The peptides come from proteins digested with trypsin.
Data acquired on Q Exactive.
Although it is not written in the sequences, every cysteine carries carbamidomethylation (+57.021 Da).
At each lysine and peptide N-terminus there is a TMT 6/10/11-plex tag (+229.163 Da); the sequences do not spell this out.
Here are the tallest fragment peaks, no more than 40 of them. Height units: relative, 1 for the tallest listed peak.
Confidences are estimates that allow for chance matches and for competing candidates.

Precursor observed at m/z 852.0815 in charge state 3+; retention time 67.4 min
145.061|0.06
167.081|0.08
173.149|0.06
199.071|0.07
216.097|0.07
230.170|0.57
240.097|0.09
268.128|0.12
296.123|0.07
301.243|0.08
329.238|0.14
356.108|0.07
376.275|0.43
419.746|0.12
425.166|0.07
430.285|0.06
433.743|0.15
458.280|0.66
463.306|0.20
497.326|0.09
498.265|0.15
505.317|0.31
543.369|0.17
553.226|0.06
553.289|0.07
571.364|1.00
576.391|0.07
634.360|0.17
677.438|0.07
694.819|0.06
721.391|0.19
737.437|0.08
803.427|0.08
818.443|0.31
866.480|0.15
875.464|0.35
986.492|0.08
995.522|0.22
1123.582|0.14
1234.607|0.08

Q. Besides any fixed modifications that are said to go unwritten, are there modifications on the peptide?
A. Yes, the peptide has phosphorylation on S5.

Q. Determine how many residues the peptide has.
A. The peptide has 19 residues.

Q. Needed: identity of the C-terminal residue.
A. Lysine, symbol K.

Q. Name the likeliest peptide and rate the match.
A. VELPS[+79.9663]EEQVSGSQGPSEEK (confidence 0.99)

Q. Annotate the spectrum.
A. 376.275 y1 +K, 505.317 y2 +E, 634.360 y3 +E, 721.391 y4 +S, 818.443 y5 +P, 875.464 y6 +G, 1234.607 y10, 329.238 b1 +V, 458.280 b2 +E, 571.364 b3 +L, 986.492 y7-NH3, 737.437 b5-H3PO4, 866.480 b6-H3PO4, 995.522 b7-H3PO4, 1123.582 b8-H3PO4, 301.243 a1, 430.285 a2, 543.369 a3, 145.061 internal-SG, 216.097 internal-SQ, 230.170 whole tag

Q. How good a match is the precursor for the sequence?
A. Theoretical m/z = 852.0824, thus error = -1.0 ppm.